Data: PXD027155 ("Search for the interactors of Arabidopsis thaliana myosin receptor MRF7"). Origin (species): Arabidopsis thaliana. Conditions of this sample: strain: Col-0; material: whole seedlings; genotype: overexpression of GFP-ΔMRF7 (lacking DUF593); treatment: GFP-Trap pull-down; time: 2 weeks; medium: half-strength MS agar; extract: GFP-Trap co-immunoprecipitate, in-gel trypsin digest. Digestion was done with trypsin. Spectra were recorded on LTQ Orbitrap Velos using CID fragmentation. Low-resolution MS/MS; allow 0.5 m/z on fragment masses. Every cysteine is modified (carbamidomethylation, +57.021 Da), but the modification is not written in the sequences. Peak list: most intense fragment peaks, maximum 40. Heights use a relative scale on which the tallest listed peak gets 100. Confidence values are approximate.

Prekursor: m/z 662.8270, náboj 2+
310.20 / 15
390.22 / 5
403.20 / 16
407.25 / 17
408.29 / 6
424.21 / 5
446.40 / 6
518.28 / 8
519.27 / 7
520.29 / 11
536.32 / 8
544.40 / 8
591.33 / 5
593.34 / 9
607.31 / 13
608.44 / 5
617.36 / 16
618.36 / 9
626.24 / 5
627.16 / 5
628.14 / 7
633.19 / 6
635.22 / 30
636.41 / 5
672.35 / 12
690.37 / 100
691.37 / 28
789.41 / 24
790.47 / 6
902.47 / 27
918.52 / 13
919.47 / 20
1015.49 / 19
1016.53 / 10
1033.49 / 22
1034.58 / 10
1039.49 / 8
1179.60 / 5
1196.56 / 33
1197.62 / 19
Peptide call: KYDEVPGPEYK
Estimated confidence: near certain
Chemical formula: C61H89N13O20; Precursor mass error: +3.6 ppm; Intensity explained: 73%; Bond coverage: 6 of 10; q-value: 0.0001; Observed mass: 1323.639 Da
Matched peaks: y2 = 310.20; b3-NH3 = 390.22; b3 = 407.25; b3 M+1 = 408.29; b4-H2O or y4-H2O = 518.28; y4 or b4 = 536.32; y5 = 593.34; a5 = 607.31; b5-H2O = 617.36; b5 = 635.22; b5 M+1 = 636.41; y6-H2O = 672.35; y6 = 690.37; y6 M+1 = 691.37; y7 or b7 = 789.41; y8 = 918.52; b9 = 1015.49; b9 M+1 = 1016.53; y9 = 1033.49; y9 M+1 = 1034.58; y10-NH3 = 1179.60; y10 = 1196.56; y10 M+1 = 1197.62